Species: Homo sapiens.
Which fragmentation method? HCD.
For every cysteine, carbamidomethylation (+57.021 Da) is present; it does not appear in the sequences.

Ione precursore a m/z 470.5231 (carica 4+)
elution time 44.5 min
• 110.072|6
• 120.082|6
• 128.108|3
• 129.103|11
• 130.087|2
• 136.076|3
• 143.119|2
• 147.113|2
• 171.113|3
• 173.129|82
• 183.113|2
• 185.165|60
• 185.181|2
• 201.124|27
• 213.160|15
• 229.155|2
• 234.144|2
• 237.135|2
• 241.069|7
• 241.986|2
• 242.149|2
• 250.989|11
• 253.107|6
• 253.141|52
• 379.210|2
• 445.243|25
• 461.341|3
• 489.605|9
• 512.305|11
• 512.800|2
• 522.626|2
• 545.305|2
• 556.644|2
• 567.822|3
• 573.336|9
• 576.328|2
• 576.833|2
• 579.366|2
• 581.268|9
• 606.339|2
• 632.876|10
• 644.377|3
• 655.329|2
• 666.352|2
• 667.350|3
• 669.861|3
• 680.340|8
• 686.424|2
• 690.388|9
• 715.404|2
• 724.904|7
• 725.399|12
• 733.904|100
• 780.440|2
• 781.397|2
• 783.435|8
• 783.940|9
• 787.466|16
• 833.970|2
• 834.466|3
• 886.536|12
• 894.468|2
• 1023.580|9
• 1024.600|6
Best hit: LVTVSDLQHVTLKPNSK
Match confidence: secure
Other contenders: none
PTMs: none; Elemental formula: C83H143N23O26; Theoretical neutral mass: 1878.0575 Da; Protein match: Proline-rich protein 11 (PRR11, Q96HE9); Order taken from the database: L1-V2, P14-N15
Labelled peaks: y13^2 733.904, int. VT-CO 173.129, a2 185.165, int. VT 201.124, y4 445.243, y7 787.466, b2 213.160, y13-NH3^2 725.399, y8 886.536, y1-H2O 129.103, y9^2 512.305, y11^2 632.876, y5 573.336, y9 1023.580, y14^2+i 783.940, y12^2 690.388, y13^3 489.605, y14^2 783.435, y13-H2O^2 724.904, H immonium 110.072, y15^2+i 834.466, y10-NH3^2 567.822, y1 147.113, y10^2+i 576.833, y14^3 522.626, int. HV 237.135, int. LQ 242.149, y15^2 833.970, y10^2 576.328, y2 234.144, y6 686.424, y1-NH3 130.087, int. LQH 379.210, int. VT-H2O 183.113